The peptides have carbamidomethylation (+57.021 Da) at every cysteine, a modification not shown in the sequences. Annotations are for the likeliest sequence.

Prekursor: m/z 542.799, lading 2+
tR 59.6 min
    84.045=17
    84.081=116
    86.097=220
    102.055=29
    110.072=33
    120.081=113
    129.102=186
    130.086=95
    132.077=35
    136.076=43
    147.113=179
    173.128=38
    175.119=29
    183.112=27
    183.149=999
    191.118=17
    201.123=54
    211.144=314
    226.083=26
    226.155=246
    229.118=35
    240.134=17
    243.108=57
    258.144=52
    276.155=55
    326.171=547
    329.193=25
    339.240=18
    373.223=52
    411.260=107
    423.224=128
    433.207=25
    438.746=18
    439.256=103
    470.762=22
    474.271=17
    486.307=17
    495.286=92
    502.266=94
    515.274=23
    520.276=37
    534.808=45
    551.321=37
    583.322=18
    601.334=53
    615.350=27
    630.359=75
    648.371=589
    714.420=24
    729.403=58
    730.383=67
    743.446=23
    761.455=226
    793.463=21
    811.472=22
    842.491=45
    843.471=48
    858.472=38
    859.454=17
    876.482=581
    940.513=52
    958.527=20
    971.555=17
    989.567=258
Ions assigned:
175.119	y1 +R
329.193	y3 +GP
515.274	y4 +W
258.144	y4++
729.403	y6 +TL
842.491	y7 +I
243.108	b2 +NQ
226.083	b2-NH3
84.045	Q-NH3 immonium
86.097	L/I immonium
Top candidate: NQITLWGPR [90%]
PTMs: none | Chemical formula: C49H77N15O13 | Calculated monoisotopic mass: 1083.5825 Da | Bond coverage: 5 of 8 | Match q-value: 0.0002 | Precursor neutral mass: 1083.583 Da | Residues the ladder does not order: N1-Q2, T4-L5, G7-P8

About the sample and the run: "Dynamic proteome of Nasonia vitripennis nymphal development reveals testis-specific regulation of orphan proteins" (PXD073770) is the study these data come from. The sample originates from Nasonia vitripennis. Proteins were proteolysed with trypsin. The measurements were made on Q Exactive HF.